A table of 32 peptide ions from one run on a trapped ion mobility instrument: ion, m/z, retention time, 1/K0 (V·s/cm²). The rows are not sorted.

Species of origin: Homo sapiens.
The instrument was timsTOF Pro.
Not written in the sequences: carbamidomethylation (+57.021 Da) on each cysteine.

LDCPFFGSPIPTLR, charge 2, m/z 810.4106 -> 1/K0 1.039, RT 84.3 min
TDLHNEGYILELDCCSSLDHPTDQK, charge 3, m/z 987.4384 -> 1/K0 1.035, RT 61.1 min
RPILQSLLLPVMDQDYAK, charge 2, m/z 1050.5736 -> 1/K0 1.235, RT 88.7 min
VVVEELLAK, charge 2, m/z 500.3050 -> 1/K0 0.845, RT 56.0 min
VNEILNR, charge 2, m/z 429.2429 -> 1/K0 0.783, RT 27.0 min
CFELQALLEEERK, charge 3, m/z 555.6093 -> 1/K0 0.847, RT 68.7 min
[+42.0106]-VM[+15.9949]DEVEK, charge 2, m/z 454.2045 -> 1/K0 0.789, RT 4.7 min
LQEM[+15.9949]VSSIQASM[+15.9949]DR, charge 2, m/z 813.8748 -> 1/K0 1.044, RT 89.6 min
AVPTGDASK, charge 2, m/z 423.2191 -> 1/K0 0.773, RT 4.2 min
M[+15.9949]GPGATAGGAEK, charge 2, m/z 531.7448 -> 1/K0 0.829, RT 4.3 min
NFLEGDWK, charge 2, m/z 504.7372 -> 1/K0 0.833, RT 55.0 min
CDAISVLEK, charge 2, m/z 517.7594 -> 1/K0 0.855, RT 44.9 min
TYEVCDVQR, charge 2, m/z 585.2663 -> 1/K0 0.889, RT 30.0 min
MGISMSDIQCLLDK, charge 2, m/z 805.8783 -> 1/K0 1.082, RT 89.6 min
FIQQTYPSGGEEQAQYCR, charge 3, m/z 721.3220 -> 1/K0 0.895, RT 42.0 min
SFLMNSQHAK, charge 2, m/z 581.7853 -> 1/K0 0.933, RT 23.3 min
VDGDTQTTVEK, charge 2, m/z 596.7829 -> 1/K0 0.897, RT 17.9 min
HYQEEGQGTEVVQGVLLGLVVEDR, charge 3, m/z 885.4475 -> 1/K0 0.974, RT 89.1 min
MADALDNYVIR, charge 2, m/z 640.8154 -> 1/K0 0.962, RT 59.2 min
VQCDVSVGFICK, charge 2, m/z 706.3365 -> 1/K0 0.994, RT 52.6 min
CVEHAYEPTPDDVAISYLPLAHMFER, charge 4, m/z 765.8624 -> 1/K0 1.016, RT 92.2 min
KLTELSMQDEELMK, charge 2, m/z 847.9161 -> 1/K0 1.092, RT 52.5 min
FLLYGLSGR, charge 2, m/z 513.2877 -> 1/K0 0.868, RT 65.6 min
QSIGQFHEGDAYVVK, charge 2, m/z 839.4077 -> 1/K0 1.092, RT 43.2 min
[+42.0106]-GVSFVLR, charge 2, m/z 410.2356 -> 1/K0 0.778, RT 52.5 min
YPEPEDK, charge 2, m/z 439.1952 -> 1/K0 0.788, RT 19.6 min
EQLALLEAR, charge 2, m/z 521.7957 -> 1/K0 0.876, RT 51.6 min
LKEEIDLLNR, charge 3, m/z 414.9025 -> 1/K0 0.770, RT 47.5 min
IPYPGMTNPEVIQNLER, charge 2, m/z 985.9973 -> 1/K0 1.158, RT 73.1 min
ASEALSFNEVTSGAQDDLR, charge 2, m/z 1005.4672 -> 1/K0 1.165, RT 63.9 min
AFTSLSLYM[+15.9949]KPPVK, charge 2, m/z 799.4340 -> 1/K0 1.124, RT 53.2 min
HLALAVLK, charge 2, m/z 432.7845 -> 1/K0 0.865, RT 40.6 min